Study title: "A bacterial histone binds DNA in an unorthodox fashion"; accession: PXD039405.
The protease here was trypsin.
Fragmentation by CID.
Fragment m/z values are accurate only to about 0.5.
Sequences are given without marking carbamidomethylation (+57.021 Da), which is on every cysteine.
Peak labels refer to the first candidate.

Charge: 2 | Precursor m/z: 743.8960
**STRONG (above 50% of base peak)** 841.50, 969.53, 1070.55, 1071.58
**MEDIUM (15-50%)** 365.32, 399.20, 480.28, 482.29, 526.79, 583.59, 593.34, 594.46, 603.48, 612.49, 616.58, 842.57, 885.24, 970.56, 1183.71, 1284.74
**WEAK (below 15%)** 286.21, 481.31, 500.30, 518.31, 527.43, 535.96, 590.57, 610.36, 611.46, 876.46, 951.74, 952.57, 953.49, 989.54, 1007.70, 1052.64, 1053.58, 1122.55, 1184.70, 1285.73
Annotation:
365.32 → y3
480.28 → y4
593.34 → y5
841.50 → y7
969.53 → y8
1070.55 → y9
535.96 → y9 2+
1183.71 → y10
1284.74 → y11
518.31 → b5
1007.70 → b9
1122.55 → b10
952.57 → y8-NH3
1052.64 → y9-H2O
286.21 → b3-H2O
399.20 → b4-H2O
500.30 → b5-H2O
876.46 → b8-H2O
989.54 → b9-H2O
481.31 → y4 M+1
594.46 → y5 M+1
842.57 → y7 M+1
953.49 → y8-NH3 M+1
970.56 → y8 M+1
1071.58 → y9 M+1
1184.70 → y10 M+1
1285.73 → y11 M+1
Candidate: TTTLTQTFLDFAK
P(correct): 99%
Mods: none | Elemental formula: C68H107N15O22 | Error: +4.0 ppm | Share of listed intensity explained: 78% | Backbone bonds with an ion: 8 of 12 | Protein: DNA 3'-5' helicase (B9G79_03685, A0A1Z3N5H0) | Residues: 22-34 | Precursor neutral mass: 1485.777 Da | Order taken from the database: T7-F8, F11-K13